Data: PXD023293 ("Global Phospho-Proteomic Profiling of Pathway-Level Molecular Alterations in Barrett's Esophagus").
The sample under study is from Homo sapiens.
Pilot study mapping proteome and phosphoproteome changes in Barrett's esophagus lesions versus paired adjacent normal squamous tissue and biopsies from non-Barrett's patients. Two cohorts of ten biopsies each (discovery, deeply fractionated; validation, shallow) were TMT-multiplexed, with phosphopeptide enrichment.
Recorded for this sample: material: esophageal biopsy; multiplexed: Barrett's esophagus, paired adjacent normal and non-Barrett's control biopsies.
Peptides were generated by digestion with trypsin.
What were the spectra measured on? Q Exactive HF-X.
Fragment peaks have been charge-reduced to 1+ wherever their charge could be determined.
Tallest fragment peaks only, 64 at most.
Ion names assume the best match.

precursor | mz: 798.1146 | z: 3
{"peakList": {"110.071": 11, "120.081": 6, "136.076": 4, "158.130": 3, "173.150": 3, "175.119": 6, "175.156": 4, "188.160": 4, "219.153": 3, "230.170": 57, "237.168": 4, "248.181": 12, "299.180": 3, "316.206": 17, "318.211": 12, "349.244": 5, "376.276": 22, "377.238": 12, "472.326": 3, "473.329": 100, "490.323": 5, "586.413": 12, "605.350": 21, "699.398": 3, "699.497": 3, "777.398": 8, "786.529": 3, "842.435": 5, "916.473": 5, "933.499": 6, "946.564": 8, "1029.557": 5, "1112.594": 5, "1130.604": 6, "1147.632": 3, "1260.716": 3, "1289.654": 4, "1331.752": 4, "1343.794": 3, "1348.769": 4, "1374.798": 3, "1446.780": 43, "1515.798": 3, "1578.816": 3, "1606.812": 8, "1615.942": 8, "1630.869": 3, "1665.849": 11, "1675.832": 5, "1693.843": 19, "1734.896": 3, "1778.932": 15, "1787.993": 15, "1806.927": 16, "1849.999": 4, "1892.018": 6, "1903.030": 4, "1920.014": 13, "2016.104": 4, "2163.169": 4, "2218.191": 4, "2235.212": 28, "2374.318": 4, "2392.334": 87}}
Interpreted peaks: y1 (376.28), y2 (473.33), y2^2 (237.17), y3 (586.41), y4 (699.50), y5 (786.53), y6 (946.56), y12 (1615.94), y14 (1787.99), y15 (1903.03), y16 (2016.10), b1 (377.24), b2 (490.32), b3 (605.35), b5 (777.40), b6 (933.50), b8 (1147.63), b9 (1260.72), b10 (1331.75), b11 (1446.78), b12 (1606.81), b13 (1693.84), b14 (1806.93), b15 (1920.01), b6-NH3 (916.47), b7-NH3 (1029.56), b8-NH3 (1130.60), b13-H2O (1675.83), a1 (349.24), a12 (1578.82), a13 (1665.85), a14 (1778.93), a15 (1892.02), precursor (2392.33), imm(F) (120.08), tag ion (230.17)
Suggested sequence: (+229.16)-FLDGDRLTLADC(+57.02)SLLPK(+229.16) (firm, 99%)
PTMs: a TMT 6/10/11-plex tag on the N-terminus, carbamidomethylation on C12 and a TMT 6/10/11-plex tag on K17 | Formula: C101[13C]8H180N24[15N]2O31S | Precursor error: -0.7 ppm | Intensity explained: 77% | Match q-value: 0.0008 | Protein's organism: Homo sapiens | Residues the ladder does not order: G4-D5, L7-T8